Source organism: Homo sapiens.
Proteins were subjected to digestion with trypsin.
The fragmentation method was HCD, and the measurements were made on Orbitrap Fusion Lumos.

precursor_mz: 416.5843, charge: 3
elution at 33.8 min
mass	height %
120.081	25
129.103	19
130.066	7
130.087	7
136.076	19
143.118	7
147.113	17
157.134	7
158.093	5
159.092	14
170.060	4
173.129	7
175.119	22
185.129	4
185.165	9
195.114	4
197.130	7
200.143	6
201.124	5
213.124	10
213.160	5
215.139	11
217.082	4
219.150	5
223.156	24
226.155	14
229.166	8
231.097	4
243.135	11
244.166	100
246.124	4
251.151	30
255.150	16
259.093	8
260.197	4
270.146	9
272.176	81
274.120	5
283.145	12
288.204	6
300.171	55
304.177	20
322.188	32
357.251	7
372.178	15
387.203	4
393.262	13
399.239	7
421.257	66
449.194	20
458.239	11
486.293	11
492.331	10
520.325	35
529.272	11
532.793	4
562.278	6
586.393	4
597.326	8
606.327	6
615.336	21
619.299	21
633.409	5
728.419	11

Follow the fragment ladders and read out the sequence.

Neutral precursor mass: 1246.731 Da, from m/z 416.5843 at charge 3+.

For the y series, read from the C-terminus and start from water plus a proton (19.018):
y1 147.113: +128.095 = K
y2 244.166: +97.053 = P
y3 357.251: +113.085 = L/I
y4 486.293: +129.042 = E
y5 615.336: +129.043 = E
y6 728.419: +113.083 = L/I
Between the last y ion and the whole peptide (MH+): 519.32 = a gap of unknown composition

b ions, from the N-terminus, starting at a proton (1.007):
b2 251.151: +250.144 = a gap consistent with H + L/I
b3 322.188: +71.037 = A
b4 421.257: +99.069 = V
b5 520.325: +99.068 = V
b6 633.409: +113.084 = L/I

Together the steps give <gap 250.144>AVVLEELPK, with each open stretch written as its mass. Any L could be I.

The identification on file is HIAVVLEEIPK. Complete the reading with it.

HI accounts for the 250.144 gap (calc. 250.143).
Total: 1246.729 Da calculated, 1246.731 Da from the precursor.

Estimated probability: 99%
Identified fragments:
244.166: y2
421.257: b4
520.325: b5
322.188: b3
251.151: b2
223.156: a2
615.336: y5
304.177: b3-18
129.103: y1-18
147.113: y1
372.178: LEE internal
226.155: y2-18
393.262: a4
243.135: LE internal
728.419: y6
215.139: LE-28 internal
486.293: y4
492.331: a5
185.165: VL-28 internal
597.326: y5-18
259.093: EE internal
130.087: y1-17
357.251: y3
157.134: IA-28 internal
213.160: VL internal
633.409: b6
185.129: IA internal
231.097: EE-28 internal